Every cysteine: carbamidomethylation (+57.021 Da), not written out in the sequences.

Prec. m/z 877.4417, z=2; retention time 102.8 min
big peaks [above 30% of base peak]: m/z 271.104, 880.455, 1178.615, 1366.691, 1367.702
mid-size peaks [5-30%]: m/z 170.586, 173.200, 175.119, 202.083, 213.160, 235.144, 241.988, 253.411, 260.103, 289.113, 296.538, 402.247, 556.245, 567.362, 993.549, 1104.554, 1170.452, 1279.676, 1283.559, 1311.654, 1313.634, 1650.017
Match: SNSVSTGQIYDTVLNR (prob. 99%)
Modifications: none
Chemical formula: C73H120N22O28
Theoretical neutral mass: 1752.8642 Da
Share of listed intensity explained: 69%
Bond coverage: 9 of 15
Protein: CTP synthase (pyrG, Q6MPP0)
Location: 87-102
Observed mass: 1752.869 Da
Order not fixed by the main ion series: S1-N2, G7-Q8, Y10-V13, L14-N15
What each peak is: 175.12 y1, 202.08 b2, 213.16 internal VL, 271.10 b3-H2O, 289.11 b3, 402.25 y3, 880.46 y7, 993.55 y8, 1104.55 y9-NH3, 1178.62 y10, 1279.68 y11, 1366.69 y12, 1367.70 y12 isotope

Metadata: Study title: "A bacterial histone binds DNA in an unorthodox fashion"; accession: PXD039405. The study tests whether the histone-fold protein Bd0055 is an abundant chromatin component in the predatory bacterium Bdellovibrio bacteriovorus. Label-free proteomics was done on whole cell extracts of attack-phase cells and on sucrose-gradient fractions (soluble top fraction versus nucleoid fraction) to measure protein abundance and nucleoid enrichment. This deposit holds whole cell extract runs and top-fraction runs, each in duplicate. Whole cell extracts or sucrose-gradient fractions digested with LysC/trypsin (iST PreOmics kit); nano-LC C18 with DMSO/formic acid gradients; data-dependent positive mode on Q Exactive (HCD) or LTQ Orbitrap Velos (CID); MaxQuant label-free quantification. Sample conditions: organism: Bdellovibrio bacteriovorus; material: cells; extract: whole cell extract; method: Q Exactive, HCD, 120 min gradient. Protease for the digest: trypsin. The peptide ions were fragmented by HCD.